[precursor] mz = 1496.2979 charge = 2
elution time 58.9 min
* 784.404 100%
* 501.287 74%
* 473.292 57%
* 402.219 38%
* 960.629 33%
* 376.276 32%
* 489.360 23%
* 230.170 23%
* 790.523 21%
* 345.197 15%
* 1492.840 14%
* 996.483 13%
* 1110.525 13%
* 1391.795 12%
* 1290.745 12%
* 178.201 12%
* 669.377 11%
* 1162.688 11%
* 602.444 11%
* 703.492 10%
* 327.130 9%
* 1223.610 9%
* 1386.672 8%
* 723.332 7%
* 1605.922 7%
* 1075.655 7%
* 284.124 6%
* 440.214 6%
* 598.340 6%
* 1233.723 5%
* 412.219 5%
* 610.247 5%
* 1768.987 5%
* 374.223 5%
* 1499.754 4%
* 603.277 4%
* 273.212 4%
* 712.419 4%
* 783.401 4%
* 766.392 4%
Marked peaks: 376.276: y1 +K[+229.1629]; 489.360: y2 +L; 602.444: y3 +I; 703.492: y4 +T; 790.523: y5 +S; 960.629: y7 +GI; 1075.655: y8 +D; 1162.688: y9 +S; 1233.723: y10 +A; 1290.745: y11 +G; 1391.795: y12 +T; 1492.840: y13 +T; 1605.922: y14 +L; 1768.987: y15 +Y; 345.197: b1 +[+229.1629]-D; 402.219: b2 +G; 501.287: b3 +V; 598.340: b4 +P; 669.377: b5 +A; 784.404: b6 +D; 996.483: b8 +PD; 1110.525: b9 +N; 1223.610: b10 +I; 1386.672: b11 +Y; 1499.754: b12 +L; 766.392: b6-H2O; 374.223: a2; 473.292: a3; 284.124: int(PAD); 327.130: int(PDN); 440.214: int(PDNI); 603.277: int(PDNIY); 610.247: int(PADPDN); 230.170: whole tag
First choice: [+229.1629]-DGVPADPDNIYLTTGASDGISTILK[+229.1629]
Confidence: 99%
Formula: C126[13C]8H217N29[15N]2O45 | Precursor error: -1.4 ppm | Backbone bonds with an ion: 22 of 24 | Precursor neutral mass: 2990.581 Da | Stretches of unproven order: P7-D8, G19-I20

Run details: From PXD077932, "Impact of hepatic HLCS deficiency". The biological source of the sample is Mus musculus. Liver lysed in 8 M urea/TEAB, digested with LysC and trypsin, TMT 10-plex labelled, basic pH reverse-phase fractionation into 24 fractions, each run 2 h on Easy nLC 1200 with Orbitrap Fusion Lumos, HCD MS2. Recorded for this sample: run type: fraction series; material: liver; genotype: Hlcs floxed; time: 24 h fasted; tmt mix: eGFP-injected control and iCre-injected Hlcs liver knockout; fraction: 1. Protease: trypsin. The fragmentation method was HCD, and the measurements were made on Orbitrap Fusion Lumos.